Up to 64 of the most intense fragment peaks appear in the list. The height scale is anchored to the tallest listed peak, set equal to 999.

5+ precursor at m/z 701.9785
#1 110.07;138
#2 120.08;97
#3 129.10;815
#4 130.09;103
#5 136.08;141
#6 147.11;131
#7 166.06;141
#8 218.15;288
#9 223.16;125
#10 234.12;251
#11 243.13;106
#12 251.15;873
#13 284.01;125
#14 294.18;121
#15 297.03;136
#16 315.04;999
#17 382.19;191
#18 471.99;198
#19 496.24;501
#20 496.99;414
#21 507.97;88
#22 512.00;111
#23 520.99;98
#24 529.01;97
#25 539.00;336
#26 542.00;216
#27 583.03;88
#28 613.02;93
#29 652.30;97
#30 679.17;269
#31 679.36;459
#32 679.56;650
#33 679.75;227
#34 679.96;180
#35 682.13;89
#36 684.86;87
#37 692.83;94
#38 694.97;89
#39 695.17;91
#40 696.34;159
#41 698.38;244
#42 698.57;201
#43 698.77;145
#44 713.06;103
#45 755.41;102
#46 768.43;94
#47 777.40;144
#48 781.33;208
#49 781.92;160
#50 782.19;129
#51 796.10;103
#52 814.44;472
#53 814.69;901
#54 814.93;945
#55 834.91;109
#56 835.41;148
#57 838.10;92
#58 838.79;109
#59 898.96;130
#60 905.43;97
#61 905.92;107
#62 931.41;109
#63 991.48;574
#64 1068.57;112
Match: LHMATLKAKNMEIKVKDYISAKPLEMSSEAK picked at isotope +1 (probable, 90%)
Mods: none
Elemental formula: C154H262N40O46S3
Calculated mass: 3503.8554 Da
Explained intensity: 34%
Bond coverage: 12 of 30
Marked peaks: b2 = 251.15, y1-H2O = 129.10, y9 = 991.48, y9^2+ = 496.24, y2 = 218.15, y7 = 781.33, b3 = 382.19, y15^2+ M+1 = 835.41, y14^2+ = 777.40, immonium Y = 136.08, immonium H = 110.07, y1 = 147.11, y16^2+ = 898.96, a2 = 223.16, y15^2+ = 834.91, y1-NH3 = 130.09, y19^3+ = 713.06, b21^3+ = 796.10, y6 = 652.30, b16^3+ = 613.02, b12^2+ = 684.86

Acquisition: Organism: Homo sapiens. Digest: trypsin. Fragmented by HCD.